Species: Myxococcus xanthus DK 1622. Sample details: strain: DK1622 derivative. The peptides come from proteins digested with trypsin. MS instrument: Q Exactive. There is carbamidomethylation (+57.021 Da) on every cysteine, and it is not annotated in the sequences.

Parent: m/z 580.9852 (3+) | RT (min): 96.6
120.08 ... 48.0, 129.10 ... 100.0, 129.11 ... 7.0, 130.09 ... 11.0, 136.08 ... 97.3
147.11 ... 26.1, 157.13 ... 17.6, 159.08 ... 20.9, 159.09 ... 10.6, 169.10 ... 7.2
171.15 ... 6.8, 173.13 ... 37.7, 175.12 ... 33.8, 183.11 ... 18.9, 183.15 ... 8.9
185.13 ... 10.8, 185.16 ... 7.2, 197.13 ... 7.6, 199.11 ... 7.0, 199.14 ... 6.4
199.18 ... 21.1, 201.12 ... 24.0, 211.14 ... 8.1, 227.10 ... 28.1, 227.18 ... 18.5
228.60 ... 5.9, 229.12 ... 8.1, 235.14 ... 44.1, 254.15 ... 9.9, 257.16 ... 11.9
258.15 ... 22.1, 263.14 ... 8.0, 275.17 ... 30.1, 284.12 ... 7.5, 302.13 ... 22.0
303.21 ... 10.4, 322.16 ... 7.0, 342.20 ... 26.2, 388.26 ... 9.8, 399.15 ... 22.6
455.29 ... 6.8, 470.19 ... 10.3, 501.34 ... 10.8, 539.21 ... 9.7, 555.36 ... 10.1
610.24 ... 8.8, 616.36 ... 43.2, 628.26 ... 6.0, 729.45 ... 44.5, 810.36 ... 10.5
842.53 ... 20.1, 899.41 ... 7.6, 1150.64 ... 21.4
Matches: {"ISAPEGDASALLDLIQK": "99%"}
Order not fixed by the main ion series: I1-S2, A3-A10
Marked peaks:
mz,ion
129.10,y1-H2O
729.45,y6
616.36,y5
173.13,a2
275.17,y2
342.20,internal LLD
147.11,y1
201.12,b2
399.15,internal PEGD
258.15,y2-NH3
842.53,y7
183.11,b2-H2O
257.16,y2-H2O
130.09,y1-NH3
501.34,y4
810.36,b9-H2O
470.19,internal PEGDA
254.15,b3-H2O
388.26,y3
899.41,b10
284.12,internal PEG
455.29,internal LLDL